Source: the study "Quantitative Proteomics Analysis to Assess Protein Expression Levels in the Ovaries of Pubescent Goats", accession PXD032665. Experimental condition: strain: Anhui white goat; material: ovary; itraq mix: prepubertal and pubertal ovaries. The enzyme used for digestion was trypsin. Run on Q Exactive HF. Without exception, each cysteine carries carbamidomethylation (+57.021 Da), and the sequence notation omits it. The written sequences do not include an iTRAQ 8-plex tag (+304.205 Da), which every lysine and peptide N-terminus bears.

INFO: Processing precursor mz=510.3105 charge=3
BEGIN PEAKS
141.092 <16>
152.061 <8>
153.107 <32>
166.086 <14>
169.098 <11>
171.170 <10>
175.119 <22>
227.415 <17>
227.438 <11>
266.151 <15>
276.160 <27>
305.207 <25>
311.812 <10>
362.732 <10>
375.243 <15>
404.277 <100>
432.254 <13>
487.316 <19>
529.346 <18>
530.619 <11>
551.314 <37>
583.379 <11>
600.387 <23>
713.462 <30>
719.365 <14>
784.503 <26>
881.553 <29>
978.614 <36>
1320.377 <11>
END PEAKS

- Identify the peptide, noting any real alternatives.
  VM[Oxidation]PPALALQLR
Confidence: almost certain

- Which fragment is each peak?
  169.098 [PA internal] | 175.119 [y1] | 266.151 [PPA internal] | 404.277 [b1] | 487.316 [b2-CH4SO] | 529.346 [y4] | 551.314 [b2] | 600.387 [y5] | 713.462 [y6] | 784.503 [y7] | 881.553 [y8] | 978.614 [y9]

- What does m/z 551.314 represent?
  m/z 551.314, ion b2, the first 2 residues (VM), charge 1+.